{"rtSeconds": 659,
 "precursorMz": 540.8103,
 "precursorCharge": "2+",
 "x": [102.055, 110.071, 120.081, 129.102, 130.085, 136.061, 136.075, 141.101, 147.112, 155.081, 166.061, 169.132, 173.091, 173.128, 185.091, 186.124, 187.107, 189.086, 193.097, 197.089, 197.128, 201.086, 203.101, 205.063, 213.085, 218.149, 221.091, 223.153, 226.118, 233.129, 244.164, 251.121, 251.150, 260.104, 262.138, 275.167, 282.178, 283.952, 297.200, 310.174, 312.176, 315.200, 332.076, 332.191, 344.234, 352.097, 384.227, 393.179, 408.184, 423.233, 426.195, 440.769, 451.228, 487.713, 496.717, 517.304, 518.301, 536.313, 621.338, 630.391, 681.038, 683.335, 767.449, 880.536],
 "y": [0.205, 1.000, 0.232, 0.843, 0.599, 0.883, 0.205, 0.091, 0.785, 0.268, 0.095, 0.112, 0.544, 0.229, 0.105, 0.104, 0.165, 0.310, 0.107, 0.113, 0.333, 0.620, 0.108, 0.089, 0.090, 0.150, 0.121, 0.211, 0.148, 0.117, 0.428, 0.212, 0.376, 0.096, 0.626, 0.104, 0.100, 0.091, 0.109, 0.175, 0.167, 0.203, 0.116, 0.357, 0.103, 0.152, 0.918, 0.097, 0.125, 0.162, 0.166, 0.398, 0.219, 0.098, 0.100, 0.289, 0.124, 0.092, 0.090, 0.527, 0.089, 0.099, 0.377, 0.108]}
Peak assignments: 147.112 [y1]; 218.149 [y2]; 275.167 [y3]; 332.191 [y4]; 517.304 [y5]; 630.391 [y6]; 767.449 [y7]; 384.227 [y7(2+)]; 880.536 [y8]; 440.769 [y8(2+)]; 201.086 [b2]; 451.228 [b4]; 129.102 [y1-H2O]; 130.085 [y1-NH3]; 423.233 [b8-H2O(2+)]; 173.091 [a2]; 223.153 [internal-LH-CO]; 251.150 [internal-LH]; 102.055 [immonium E]; 110.071 [immonium H]
Sequences that fit: {"AELHLK[+57.0215]GGAK": "leaning"}

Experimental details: For digestion, trypsin was used. Instrument used: Q Exactive. Fragmentation used: HCD.